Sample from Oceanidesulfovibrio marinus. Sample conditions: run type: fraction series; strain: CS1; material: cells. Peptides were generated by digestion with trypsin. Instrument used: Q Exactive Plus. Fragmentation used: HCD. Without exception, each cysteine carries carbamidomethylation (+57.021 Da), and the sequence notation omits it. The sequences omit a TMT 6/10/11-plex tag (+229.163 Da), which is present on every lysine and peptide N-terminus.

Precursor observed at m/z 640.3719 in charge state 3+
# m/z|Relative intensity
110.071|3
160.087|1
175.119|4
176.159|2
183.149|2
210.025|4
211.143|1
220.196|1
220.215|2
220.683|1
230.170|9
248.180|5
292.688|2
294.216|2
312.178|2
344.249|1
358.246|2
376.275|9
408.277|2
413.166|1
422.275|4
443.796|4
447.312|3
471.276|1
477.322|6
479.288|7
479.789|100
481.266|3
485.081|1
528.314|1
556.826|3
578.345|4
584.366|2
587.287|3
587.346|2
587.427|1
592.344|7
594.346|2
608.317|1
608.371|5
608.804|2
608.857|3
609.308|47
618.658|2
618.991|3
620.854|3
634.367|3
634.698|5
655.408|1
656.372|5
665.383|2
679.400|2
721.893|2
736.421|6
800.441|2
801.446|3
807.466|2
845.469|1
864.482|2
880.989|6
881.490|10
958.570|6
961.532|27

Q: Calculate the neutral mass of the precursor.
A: The m/z less the proton mass (1.00728), all multiplied by 3, is 1918.094 Da.

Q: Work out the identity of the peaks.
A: [(376.275, "y1"), (477.322, "y2"), (679.400, "y4"), (736.421, "y5"), (864.482, "y7"), (961.532, "y8"), (481.266, "y8++"), (587.427, "b1"), (294.216, "b1++"), (358.246, "b2++"), (422.275, "b3++"), (958.570, "b4"), (479.789, "b4++"), (528.314, "b5++"), (556.826, "b6++"), (592.344, "b7++"), (620.854, "b8++"), (656.372, "b9++"), (721.893, "b10++"), (471.276, "b4-NH3++"), (634.367, "p-H2O+++"), (634.698, "p-NH3+++"), (230.170, "cleaved tag")]

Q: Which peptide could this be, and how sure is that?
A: KQQDPGAGAMTK
Reliability: 99%

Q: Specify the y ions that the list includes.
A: y1, y2, y4, y5, y7 and y8.